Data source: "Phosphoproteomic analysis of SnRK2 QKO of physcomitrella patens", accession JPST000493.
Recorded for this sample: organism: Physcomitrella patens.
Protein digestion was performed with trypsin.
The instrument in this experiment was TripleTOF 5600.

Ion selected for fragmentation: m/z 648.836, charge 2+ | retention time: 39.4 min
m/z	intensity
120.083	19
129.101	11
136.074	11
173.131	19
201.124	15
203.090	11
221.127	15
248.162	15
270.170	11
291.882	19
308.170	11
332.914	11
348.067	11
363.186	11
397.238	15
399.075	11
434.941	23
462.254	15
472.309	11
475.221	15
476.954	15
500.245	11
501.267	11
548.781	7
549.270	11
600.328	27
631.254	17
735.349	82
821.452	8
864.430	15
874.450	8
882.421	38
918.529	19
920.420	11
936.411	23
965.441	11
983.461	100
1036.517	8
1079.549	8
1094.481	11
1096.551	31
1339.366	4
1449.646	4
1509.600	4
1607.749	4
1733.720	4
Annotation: y2+ 248.162; y3+ 363.186; y4+ 462.254; y7+ 735.349; y8+ 882.421; y9+ 983.461; y10+ 1096.551; y10++ 548.781; b2+ 201.124; y1-H2O+ 129.101; y9-H2O+ 965.441; b4-H2O+ 397.238; a2+ 173.131; F immonium 120.083
Possible identities:
1. SLITFSGEVDTK: secure
Modifications: none | Elemental formula: C57H93N13O21 | Calculated monoisotopic mass: 1295.6609 Da | Share of listed intensity explained: 50% | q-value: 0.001 | Order not shown by the fragments: S1-L2, S6-E8, T11-K12